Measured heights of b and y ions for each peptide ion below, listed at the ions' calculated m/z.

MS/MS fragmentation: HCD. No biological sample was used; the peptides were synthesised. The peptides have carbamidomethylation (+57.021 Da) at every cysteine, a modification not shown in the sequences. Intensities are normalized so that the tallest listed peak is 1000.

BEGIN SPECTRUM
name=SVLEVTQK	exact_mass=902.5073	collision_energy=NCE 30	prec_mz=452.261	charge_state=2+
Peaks
147.1128 = 70 y1 / 187.1077 = 520 b2 / 275.1714 = 110 y2 / 300.1918 = 50 b3 / 359.2107 = 70 y6 2+ /
376.2191 = 300 y3 / 429.2344 = 20 b4 / 475.2875 = 360 y4 / 604.3301 = 380 y5 / 717.4141 = 1000 y6
END SPECTRUM

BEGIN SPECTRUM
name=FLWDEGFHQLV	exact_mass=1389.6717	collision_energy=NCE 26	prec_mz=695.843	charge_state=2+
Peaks
231.1703 = 50 y2 / 261.1598 = 410 b2 / 447.2391 = 50 b3 / 496.2878 = 120 y4 / 562.2660 = 70 b4 /
565.7669 = 160 y9 2+ / 580.7616 = 100 b9 2+ / 622.3090 = 40 y10 2+ / 637.3036 = 50 b10 2+ / 643.3562 = 30 y5 /
691.3086 = 40 b5 / 700.3777 = 150 y6 / 829.4203 = 160 y7 / 944.4472 = 430 y8 / 1130.5265 = 1000 y9 /
1160.5160 = 70 b9 / 1243.6106 = 40 y10 / 1273.6000 = 30 b10
END SPECTRUM

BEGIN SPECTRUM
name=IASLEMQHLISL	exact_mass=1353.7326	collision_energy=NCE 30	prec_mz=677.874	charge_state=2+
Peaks
110.0706 = 90 Imm-H / 132.1019 = 560 y1 / 185.1284 = 1000 b2 / 219.1339 = 870 y2 / 272.1605 = 390 b3 /
332.2180 = 30 y3 / 455.7262 = 210 b8 2+ / 512.2682 = 160 b9 2+ / 582.3610 = 210 y5 / 710.4196 = 80 y6 /
773.3862 = 50 b7 / 841.4600 = 150 y7 / 910.4451 = 380 b8 / 970.5026 = 220 y8 / 1023.5292 = 630 b9 /
1083.5867 = 80 y9 / 1136.6133 = 260 b10 / 1170.6188 = 300 y10 / 1241.6559 = 160 y11
END SPECTRUM

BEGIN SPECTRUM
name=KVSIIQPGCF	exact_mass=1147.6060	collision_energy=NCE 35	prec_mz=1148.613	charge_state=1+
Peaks
228.1707 = 80 b2 / 315.2027 = 120 b3 / 326.1169 = 220 y2 / 383.1384 = 120 y3 / 428.2867 = 290 b4 /
480.1911 = 1000 y4 / 541.3708 = 250 b5 / 608.2497 = 140 y5 / 669.4294 = 520 b6 / 721.3338 = 10 y6 /
766.4822 = 30 b7 / 823.5036 = 30 b8 / 983.5342 = 30 b9
END SPECTRUM

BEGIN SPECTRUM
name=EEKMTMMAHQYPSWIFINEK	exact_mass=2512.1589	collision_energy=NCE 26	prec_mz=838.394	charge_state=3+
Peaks
147.1128 = 182 y1 / 390.1983 = 182 y3 / 567.3031 = 91 y9 2+ / 609.2592 = 455 b10 2+ / 650.3508 = 182 y5 /
690.7909 = 273 b11 2+ / 781.3936 = 182 y12 2+ / 998.4764 = 455 y16 2+ / 1063.9967 = 273 y17 2+ / 1133.5990 = 1000 y9
END SPECTRUM

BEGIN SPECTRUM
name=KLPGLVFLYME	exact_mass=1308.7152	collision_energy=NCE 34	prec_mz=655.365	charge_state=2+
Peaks
148.0604 = 810 y1 / 242.1863 = 130 b2 / 279.1009 = 1000 y2 / 339.2391 = 120 b3 / 378.2444 = 80 b7 2+ /
434.7864 = 120 b8 2+ / 442.1642 = 130 y3 / 509.3446 = 70 b5 / 516.3181 = 40 b9 2+ / 608.4130 = 180 b6 /
702.3167 = 30 y5 / 755.4814 = 300 b7 / 868.5655 = 550 b8 / 1031.6288 = 530 b9 / 1068.5435 = 80 y9 /
1162.6693 = 60 b10
END SPECTRUM

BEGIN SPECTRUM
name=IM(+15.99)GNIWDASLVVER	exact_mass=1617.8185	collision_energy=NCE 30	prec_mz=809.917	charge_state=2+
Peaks
175.1190 = 90 y1 / 261.1267 = 200 b2 / 304.1616 = 90 y2 / 318.1482 = 50 b3 / 403.2299 = 150 y3 /
432.1911 = 310 b4 / 502.2984 = 90 y4 / 545.2752 = 160 b5 / 615.3824 = 60 y5 / 702.4145 = 130 y6 /
731.3545 = 30 b6 / 753.3745 = 10 y13 2+ / 773.4516 = 290 y7 / 846.3815 = 20 b7 / 888.4785 = 450 y8 /
1074.5579 = 1000 y9 / 1187.6418 = 180 y10 / 1301.6848 = 70 y11 / 1358.7063 = 490 y12
END SPECTRUM

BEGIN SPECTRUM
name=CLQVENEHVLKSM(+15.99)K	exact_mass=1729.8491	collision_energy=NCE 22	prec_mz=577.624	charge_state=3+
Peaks
274.1220 = 278 b2 / 381.1802 = 14 y3 / 402.1806 = 139 b3 / 429.7469 = 28 y7 2+ / 494.2682 = 14 y8 2+ /
501.2490 = 42 b4 / 505.7216 = 28 b8 2+ / 551.2897 = 83 y9 2+ / 555.2559 = 42 b9 2+ / 615.8110 = 250 y10 2+ /
622.3593 = 28 y5 / 665.3452 = 486 y11 2+ / 729.3745 = 1000 y12 2+ / 785.9165 = 56 y13 2+
END SPECTRUM

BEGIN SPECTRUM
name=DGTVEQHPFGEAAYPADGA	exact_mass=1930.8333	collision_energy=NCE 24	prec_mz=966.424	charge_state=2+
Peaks
262.1034 = 30 y3 / 274.1034 = 10 b3 / 333.1405 = 10 y4 / 430.1932 = 1000 y5 / 593.2566 = 120 y6 /
634.7808 = 30 b12 2+ / 664.2937 = 20 y7 / 670.2993 = 60 b13 2+ / 751.8309 = 30 b14 2+ / 767.3318 = 60 b7 /
800.3574 = 20 b15 2+ / 921.9001 = 30 b18 2+ / 1011.4531 = 10 b9 / 1197.5171 = 20 b11 / 1268.5542 = 20 b12 /
1339.5913 = 80 b13 / 1502.6547 = 140 b14
END SPECTRUM

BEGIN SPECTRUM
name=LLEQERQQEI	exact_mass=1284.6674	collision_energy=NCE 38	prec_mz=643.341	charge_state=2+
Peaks
132.1019 = 130 y1 / 227.1754 = 410 b2 / 261.1445 = 30 y2 / 356.2180 = 50 b3 / 484.2766 = 20 b4 /
613.3192 = 30 b5 / 673.3628 = 210 y5 / 769.4203 = 90 b6 / 802.4053 = 250 y6 / 897.4789 = 90 b7 /
930.4639 = 520 y7 / 1025.5375 = 90 b8 / 1059.5065 = 1000 y8 / 1154.5801 = 50 b9 / 1172.5906 = 280 y9
END SPECTRUM

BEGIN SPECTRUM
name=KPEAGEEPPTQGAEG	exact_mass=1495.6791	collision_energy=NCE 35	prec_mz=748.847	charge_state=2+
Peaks
205.0819 = 180 y2 / 226.1550 = 100 b2 / 276.1190 = 70 y3 / 333.1405 = 70 y4 / 355.1976 = 70 b3 /
371.1743 = 20 b7 2+ / 419.7007 = 140 b8 2+ / 426.2347 = 70 b4 / 461.1991 = 100 y5 / 468.2271 = 60 b9 2+ /
483.2562 = 40 b5 / 518.7509 = 80 b10 2+ / 562.2467 = 20 y6 / 582.7802 = 110 b11 2+ / 611.2910 = 630 b12 2+ /
612.2988 = 190 b6 / 646.8095 = 240 b13 2+ / 659.2995 = 80 y7 / 711.3308 = 60 b14 2+ / 741.3414 = 1000 b7 /
756.3522 = 510 y8 / 838.3941 = 150 b8 / 935.4469 = 30 b9 / 1036.4945 = 190 b10 / 1164.5531 = 170 b11 /
1221.5746 = 50 b12 / 1292.6117 = 80 b13
END SPECTRUM